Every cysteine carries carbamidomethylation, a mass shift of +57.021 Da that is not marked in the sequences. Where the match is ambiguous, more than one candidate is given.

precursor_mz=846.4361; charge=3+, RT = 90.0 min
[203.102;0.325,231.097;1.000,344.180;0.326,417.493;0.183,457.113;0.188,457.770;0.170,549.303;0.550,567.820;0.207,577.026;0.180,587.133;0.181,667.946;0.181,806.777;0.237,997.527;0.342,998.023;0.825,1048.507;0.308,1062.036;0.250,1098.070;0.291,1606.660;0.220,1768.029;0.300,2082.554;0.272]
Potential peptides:
- TELAEPIAVRPTSETVMYPAYAK	uncertain
Measured neutral mass: 2536.286 Da
Interpreted peaks:
a2: 203.102
b2: 231.097
b3: 344.180
y5: 549.303
y18++: 997.527
y19++: 1062.036

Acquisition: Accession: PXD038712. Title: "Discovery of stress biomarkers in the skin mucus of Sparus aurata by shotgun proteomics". The sample under study is from Sparus aurata. Sample details: material: skin mucus; treatment: hypoxia. Protein digestion was performed with trypsin. What were the spectra measured on? Q Exactive.